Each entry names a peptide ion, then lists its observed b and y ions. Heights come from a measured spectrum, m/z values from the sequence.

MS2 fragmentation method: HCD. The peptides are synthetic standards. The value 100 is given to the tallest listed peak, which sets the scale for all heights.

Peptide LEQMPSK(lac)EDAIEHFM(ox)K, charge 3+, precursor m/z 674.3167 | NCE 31
147.113 (65) y1
243.134 (100) b2
289.641 (7) y4^2
294.148 (19) y2
371.193 (97) b3
441.217 (16) y3
446.223 (20) y7^2
502.233 (11) b4
503.737 (5) y8^2
578.276 (19) y4
668.316 (18) y10^2
686.318 (1) b6
707.318 (22) y5
722.337 (18) b12^2
760.359 (78) y12^2
790.867 (1) b13^2
820.402 (15) y6
825.879 (20) y13^2
889.908 (4) y14^2
891.439 (18) y7
954.429 (2) y15^2
1006.466 (67) y8
1135.509 (33) y9
1335.625 (5) y10

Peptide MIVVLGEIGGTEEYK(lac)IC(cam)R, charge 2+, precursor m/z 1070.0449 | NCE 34
175.119 (99) y1
245.132 (30) b2
344.200 (37) b3
443.269 (12) b4
642.798 (13) y10^2
1070.591 (100) b11

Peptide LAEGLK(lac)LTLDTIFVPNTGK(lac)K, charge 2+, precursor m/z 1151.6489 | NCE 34
147.113 (3) y1
185.128 (5) b2
314.171 (1) b3
347.229 (4) y2
371.193 (7) b4
404.250 (7) y3
484.277 (3) b5
505.298 (9) y4
619.341 (3) y5
684.393 (9) b6
716.394 (100) y6
797.477 (3) b7
815.462 (11) y7
898.524 (2) b8
962.531 (12) y8
1075.615 (3) y9
1176.662 (7) y10
1291.689 (6) y11
1404.773 (4) y12
1505.821 (9) y13
1618.905 (5) y14
1819.021 (1) y15

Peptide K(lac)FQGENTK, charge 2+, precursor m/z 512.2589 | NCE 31
147.113 (39) y1
248.160 (23) y2
331.661 (1) b5^2
348.192 (48) b2
362.203 (31) y3
476.250 (31) b3
491.246 (15) y4
533.272 (4) b4
548.267 (96) y5
662.314 (6) b5
676.326 (100) y6
776.357 (2) b6
823.394 (76) y7
877.405 (3) b7

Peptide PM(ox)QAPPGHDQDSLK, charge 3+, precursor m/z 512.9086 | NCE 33
147.113 (100) y1
245.095 (58) b2
347.229 (31) y3
373.154 (25) b3
444.191 (67) b4
498.741 (29) y9^2
547.267 (88) y10^2
705.341 (35) y6
899.422 (26) y8
996.474 (47) y9
1093.527 (36) y10

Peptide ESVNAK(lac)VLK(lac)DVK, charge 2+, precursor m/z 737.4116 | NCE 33
147.113 (34) y1
217.082 (22) b2
246.181 (24) y2
316.150 (47) b3
361.208 (30) y3
430.193 (6) b4
487.300 (8) y7^2
501.230 (6) b5
522.819 (3) y8^2
561.324 (51) y4
674.408 (78) y5
701.346 (32) b6
773.477 (100) y6
913.499 (5) b8
973.593 (77) y7
1044.630 (51) y8
1158.673 (74) y9
1257.741 (6) y10

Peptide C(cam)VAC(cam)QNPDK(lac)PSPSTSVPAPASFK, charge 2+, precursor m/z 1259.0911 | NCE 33
147.113 (5) y1
294.181 (4) y2
381.213 (15) y3
549.303 (72) y5
620.340 (7) y6
717.393 (100) y7
733.276 (7) b6
816.461 (7) y8
903.493 (8) y9
1188.626 (16) y12
1372.711 (32) y14
1784.906 (7) y17

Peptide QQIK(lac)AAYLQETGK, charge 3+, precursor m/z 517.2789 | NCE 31
147.113 (100) y1
204.134 (27) y2
257.124 (16) b2
281.645 (4) y5^2
285.666 (5) b4^2
305.182 (22) y3
321.184 (15) b5^2
338.187 (50) y6^2
370.208 (8) b3
434.225 (8) y4
562.283 (42) y5
570.325 (12) b4
641.362 (28) b5
647.356 (5) y11^2
675.367 (82) y6
712.399 (10) b6
838.430 (27) y7
875.462 (12) b7
909.468 (2) y8
1180.621 (4) y10

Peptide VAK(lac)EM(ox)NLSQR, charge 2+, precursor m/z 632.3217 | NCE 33
171.113 (26) b2
175.119 (61) y1
303.178 (22) y2
371.229 (46) b3
390.210 (77) y3
500.271 (6) b4
503.294 (25) y4
547.269 (37) y8^2
582.788 (6) y9^2
617.337 (35) y5
764.372 (63) y6
893.415 (100) y7
1093.531 (39) y8
1164.568 (15) y9

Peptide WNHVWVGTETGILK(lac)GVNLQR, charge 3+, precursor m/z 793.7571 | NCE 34
175.119 (65) y1
303.178 (15) y2
416.262 (8) y3
438.188 (9) b3
500.301 (6) y8^2
530.305 (27) y4
537.257 (19) b4
629.373 (17) y5
686.394 (100) y6
723.336 (13) b5
822.405 (16) b6
886.510 (57) y7
999.595 (58) y8